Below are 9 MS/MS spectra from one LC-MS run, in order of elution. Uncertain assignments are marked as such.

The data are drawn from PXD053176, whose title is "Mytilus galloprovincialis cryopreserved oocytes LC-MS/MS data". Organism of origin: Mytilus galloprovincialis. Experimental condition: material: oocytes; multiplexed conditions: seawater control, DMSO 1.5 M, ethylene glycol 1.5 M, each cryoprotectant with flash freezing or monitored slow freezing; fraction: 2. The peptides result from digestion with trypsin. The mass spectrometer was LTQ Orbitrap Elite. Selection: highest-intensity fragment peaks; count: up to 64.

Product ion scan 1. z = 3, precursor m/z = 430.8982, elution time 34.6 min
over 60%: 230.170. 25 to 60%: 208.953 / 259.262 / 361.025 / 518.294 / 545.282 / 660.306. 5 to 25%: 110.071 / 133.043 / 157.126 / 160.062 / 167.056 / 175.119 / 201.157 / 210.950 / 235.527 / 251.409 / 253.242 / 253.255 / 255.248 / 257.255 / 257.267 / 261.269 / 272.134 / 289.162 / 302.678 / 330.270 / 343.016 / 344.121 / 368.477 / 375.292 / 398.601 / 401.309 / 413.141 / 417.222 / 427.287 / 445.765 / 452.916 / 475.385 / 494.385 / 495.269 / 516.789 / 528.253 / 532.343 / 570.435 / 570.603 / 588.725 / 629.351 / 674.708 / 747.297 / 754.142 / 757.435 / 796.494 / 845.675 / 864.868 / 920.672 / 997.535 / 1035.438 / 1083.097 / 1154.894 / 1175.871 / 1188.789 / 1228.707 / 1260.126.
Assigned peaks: nothing assigned
Likeliest peptide: no peptide assigned
Observed mass: 1289.673 Da

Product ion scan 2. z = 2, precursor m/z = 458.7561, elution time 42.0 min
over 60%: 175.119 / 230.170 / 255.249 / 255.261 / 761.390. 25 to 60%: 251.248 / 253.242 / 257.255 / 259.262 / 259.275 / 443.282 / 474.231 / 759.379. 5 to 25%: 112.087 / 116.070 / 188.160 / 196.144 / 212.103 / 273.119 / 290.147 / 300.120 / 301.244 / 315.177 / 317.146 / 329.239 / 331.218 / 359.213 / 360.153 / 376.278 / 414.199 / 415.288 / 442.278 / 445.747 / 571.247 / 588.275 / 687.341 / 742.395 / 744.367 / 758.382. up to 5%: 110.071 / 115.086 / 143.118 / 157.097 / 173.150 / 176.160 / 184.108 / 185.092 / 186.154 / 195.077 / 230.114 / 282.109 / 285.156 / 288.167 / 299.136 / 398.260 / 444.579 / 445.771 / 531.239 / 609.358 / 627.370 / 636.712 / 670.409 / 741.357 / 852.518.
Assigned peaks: nothing assigned
Likeliest peptide: no reliable match
Observed mass: 915.498 Da

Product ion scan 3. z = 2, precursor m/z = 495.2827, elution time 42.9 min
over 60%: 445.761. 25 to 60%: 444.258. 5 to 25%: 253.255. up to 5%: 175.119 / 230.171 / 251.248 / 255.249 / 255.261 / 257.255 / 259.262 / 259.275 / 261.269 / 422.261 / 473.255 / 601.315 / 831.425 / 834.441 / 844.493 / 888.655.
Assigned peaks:
- y1 +R, 175.12
- b3 +(tmt)-GGE, 473.26
- b4 +Q, 601.32
- cleaved tag, 230.17
Likeliest peptide: (tmt)-GGEQITR
Confidence: 60%
Lower-ranked matches: none found
Observed mass: 988.551 Da

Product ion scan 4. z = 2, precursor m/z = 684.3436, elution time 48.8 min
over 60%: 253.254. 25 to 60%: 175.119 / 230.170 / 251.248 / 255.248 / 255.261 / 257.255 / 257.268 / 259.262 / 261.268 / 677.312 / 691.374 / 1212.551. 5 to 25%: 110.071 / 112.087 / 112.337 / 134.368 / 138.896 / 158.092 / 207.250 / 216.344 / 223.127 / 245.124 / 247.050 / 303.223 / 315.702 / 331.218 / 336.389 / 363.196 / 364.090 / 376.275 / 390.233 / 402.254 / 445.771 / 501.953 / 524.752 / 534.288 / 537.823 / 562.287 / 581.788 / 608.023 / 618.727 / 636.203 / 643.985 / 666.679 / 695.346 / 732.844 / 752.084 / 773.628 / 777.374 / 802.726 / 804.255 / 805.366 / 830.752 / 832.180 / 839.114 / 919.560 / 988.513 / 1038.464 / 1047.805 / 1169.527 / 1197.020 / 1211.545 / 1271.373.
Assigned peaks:
- y1 +R, 175.12
- y3 +TS, 363.20
- y6 +QVT, 691.37
- b1 +(tmt)-T, 331.22
- b2 +A, 402.25
- b3 +C(cam), 562.29
- b4 +D, 677.31
- b5 +Q, 805.37
- y1-NH3, 158.09
- y2-NH3, 245.12
- a1, 303.22
- a3, 534.29
- a5, 777.37
- Imm-R-NH3, 112.09
- cleaved tag, 230.17
Likeliest peptide: (tmt)-TAC(cam)DQVTTSR
Confidence: 85%
Lower-ranked matches: none found
Mods: a TMT 6/10/11-plex tag on the N-terminus and carbamidomethylation on C3
Elemental formula: C51[13C]4H95N16[15N]O21S
Explained intensity: 28%
Bond coverage: 7 of 9
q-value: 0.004
Species: Mytilus galloprovincialis
Observed mass: 1366.673 Da

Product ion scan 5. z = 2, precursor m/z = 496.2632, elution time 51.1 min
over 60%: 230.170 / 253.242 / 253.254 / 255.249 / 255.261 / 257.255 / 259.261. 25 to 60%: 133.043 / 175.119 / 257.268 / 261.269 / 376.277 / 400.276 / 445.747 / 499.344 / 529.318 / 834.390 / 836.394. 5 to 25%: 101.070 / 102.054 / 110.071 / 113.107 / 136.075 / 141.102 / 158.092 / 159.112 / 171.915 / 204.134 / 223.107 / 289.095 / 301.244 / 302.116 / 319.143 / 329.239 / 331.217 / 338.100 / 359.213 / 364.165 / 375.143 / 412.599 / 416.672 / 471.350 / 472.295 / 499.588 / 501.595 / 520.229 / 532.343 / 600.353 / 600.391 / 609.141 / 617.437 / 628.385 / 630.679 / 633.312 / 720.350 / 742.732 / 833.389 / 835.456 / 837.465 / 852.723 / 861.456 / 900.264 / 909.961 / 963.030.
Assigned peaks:
- y1 +R, 175.12
- y5, 520.23
- y6 +I, 633.31
- b1 +(tmt)-E, 359.21
- b2 +I, 472.30
- b3 +G, 529.32
- b4 +A, 600.35
- y1-NH3, 158.09
- y3-NH3, 375.14
- a1, 331.22
- Imm-E, 102.05
- Imm-C(cam), 133.04
- cleaved tag, 230.17
Likeliest peptide: (tmt)-EIGAC(cam)GR
Confidence: 70%
Lower-ranked matches: none found
Observed mass: 990.512 Da

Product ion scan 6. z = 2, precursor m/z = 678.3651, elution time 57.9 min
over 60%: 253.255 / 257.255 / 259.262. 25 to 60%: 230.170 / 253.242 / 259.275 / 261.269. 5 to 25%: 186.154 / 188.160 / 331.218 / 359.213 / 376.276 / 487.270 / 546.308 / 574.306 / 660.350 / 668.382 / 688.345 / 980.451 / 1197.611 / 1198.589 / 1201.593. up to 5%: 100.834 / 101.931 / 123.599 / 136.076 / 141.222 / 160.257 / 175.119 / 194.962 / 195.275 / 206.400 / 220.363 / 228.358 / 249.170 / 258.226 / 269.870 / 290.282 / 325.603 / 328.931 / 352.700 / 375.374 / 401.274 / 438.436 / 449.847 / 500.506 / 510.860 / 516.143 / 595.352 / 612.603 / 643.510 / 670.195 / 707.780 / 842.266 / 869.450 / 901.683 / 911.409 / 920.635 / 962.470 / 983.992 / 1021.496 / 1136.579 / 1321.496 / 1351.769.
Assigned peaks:
- y1 +K(tmt), 376.28
- y3 +YE, 668.38
- y5 +SN, 869.45
- b1 +(tmt)-E, 359.21
- b2 +Q, 487.27
- b3 +S, 574.31
- b4 +N, 688.35
- b6 +YE, 980.45
- a1, 331.22
- a3, 546.31
- a4, 660.35
- Imm-Y, 136.08
- cleaved tag, 230.17
Likeliest peptide: (tmt)-EQSNYEK(tmt)
Confidence: 30%
Lower-ranked matches: none found
Observed mass: 1354.716 Da

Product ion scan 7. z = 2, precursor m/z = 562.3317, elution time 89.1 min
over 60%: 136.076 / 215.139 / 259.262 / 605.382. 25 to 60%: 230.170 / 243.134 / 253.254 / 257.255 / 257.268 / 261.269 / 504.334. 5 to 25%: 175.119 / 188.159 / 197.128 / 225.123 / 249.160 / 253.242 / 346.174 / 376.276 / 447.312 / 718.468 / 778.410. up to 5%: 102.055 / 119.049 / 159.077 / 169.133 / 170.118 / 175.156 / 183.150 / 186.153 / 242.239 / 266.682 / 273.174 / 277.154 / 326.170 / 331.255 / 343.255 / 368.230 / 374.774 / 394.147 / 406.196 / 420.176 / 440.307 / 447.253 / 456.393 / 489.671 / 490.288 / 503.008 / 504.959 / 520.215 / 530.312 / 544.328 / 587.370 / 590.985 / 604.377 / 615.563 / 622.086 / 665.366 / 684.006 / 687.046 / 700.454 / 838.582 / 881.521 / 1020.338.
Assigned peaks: nothing assigned
Likeliest peptide: none found
Observed mass: 1122.649 Da

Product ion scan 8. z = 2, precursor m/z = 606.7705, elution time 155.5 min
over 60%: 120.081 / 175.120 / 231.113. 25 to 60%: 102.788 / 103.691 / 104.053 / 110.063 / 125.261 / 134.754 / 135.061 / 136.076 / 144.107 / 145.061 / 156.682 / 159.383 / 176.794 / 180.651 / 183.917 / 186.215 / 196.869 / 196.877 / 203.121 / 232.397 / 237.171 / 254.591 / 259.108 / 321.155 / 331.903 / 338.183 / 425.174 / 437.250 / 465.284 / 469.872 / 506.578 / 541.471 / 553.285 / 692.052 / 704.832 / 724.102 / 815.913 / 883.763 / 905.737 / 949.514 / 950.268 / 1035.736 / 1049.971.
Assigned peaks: nothing assigned
Likeliest peptide: unassigned
Observed mass: 1211.526 Da

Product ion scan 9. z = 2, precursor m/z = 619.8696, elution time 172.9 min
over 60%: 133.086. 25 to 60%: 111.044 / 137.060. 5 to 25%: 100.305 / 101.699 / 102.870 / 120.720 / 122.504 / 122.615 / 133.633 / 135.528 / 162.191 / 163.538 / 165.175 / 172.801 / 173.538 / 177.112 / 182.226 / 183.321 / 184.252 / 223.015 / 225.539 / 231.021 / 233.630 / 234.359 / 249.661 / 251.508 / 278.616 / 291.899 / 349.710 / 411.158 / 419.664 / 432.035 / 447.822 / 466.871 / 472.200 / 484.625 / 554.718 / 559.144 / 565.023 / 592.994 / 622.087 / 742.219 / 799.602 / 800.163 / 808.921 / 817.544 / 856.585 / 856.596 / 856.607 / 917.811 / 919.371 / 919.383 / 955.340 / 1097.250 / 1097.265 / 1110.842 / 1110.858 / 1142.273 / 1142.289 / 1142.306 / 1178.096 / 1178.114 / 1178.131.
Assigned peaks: nothing assigned
Likeliest peptide: unassigned
Observed mass: 1237.725 Da